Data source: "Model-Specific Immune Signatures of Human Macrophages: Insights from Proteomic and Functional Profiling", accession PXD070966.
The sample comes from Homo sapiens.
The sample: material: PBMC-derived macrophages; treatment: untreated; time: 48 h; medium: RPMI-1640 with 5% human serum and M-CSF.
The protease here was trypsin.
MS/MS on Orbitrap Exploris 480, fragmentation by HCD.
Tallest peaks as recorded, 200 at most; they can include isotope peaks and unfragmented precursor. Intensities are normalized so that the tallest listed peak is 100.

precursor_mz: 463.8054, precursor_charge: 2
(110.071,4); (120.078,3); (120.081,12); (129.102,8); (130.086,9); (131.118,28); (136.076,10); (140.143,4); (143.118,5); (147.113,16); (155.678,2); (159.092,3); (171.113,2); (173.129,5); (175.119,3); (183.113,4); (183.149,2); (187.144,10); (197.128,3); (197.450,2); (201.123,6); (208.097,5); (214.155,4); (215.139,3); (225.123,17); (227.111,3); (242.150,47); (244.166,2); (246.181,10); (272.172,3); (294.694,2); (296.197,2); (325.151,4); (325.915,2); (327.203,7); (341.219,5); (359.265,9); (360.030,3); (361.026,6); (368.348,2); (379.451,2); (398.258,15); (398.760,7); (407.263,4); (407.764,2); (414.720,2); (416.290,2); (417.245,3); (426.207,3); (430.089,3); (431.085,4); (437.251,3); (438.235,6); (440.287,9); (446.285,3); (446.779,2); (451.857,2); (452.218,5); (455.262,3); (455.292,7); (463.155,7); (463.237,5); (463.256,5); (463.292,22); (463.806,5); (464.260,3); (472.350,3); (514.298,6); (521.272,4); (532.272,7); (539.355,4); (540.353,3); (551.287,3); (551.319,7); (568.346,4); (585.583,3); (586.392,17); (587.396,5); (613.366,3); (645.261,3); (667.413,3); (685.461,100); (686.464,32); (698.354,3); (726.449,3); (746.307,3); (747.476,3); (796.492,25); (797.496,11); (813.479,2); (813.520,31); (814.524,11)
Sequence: LQVNLLVK (99%)
Elemental formula: C43H79N11O11 | Error: +0.2 ppm | Bond coverage: 7 of 7 | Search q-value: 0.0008 | Source protein: Platelet glycoprotein 4 (CD36, P16671) | Residues whose order the peaks leave open: none
Labelled peaks: 147.11 (y1 +K), 246.18 (y2 +V), 359.27 (y3 +L), 472.35 (y4 +L), 586.39 (y5 +N), 685.46 (y6 +V), 813.52 (y7 +Q), 407.26 (y7²⁺), 242.15 (b2 +LQ), 341.22 (b3 +V), 455.26 (b4 +N), 568.35 (b5 +L), 129.10 (y1-H2O), 130.09 (y1-NH3), 796.49 (y7-NH3), 225.12 (b2-NH3), 437.25 (b4-H2O), 438.24 (b4-NH3), 551.32 (b5-NH3), 214.16 (a2), 540.35 (a5), 455.29 (parent-NH3²⁺), 463.81 (parent²⁺), 327.20 (internal VNL), 440.29 (internal VNLL), 407.76 (y7²⁺ iso1), 587.40 (y5 iso1), 686.46 (y6 iso1), 797.50 (y7-NH3 iso1), 814.52 (y7 iso1)